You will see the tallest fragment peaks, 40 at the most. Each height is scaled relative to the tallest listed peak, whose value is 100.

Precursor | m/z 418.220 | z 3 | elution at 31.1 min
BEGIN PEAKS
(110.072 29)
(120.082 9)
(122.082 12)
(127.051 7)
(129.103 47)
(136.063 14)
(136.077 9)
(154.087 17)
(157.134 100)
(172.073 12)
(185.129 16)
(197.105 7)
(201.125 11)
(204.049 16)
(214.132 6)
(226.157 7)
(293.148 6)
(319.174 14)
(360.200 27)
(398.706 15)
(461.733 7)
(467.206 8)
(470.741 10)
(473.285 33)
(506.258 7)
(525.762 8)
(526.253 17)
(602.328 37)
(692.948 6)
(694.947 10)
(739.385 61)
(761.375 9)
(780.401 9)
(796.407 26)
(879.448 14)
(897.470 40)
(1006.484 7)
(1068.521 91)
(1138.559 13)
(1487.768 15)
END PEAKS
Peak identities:
360.200	y3
473.285	y4
602.328	y5
739.385	y6
796.407	y7
398.706	y7 2+
506.258	y9 2+
1068.521	y10
185.129	b2
879.448	y8-H2O
525.762	y10-H2O 2+
526.253	y10-NH3 2+
157.134	a2
172.073	GN internal
214.132	GR internal
110.072	immonium H
Proposed peptide: ALGNTGHEIGRQ (0.99)
Modified residues: none
Molecular formula: C51H85N19O18
Share of listed intensity explained: 62%
Cleavages seen: 7 of 11
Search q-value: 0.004
Protein match: Dermokine (DMKN, Q6E0U4)
Protein positions: 105-116

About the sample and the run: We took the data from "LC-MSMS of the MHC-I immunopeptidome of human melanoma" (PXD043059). Species: Homo sapiens. Sample details: extract: MHC class I immunoprecipitated peptides. Enzyme field: none; sample not digested. Instrument: orbitrap.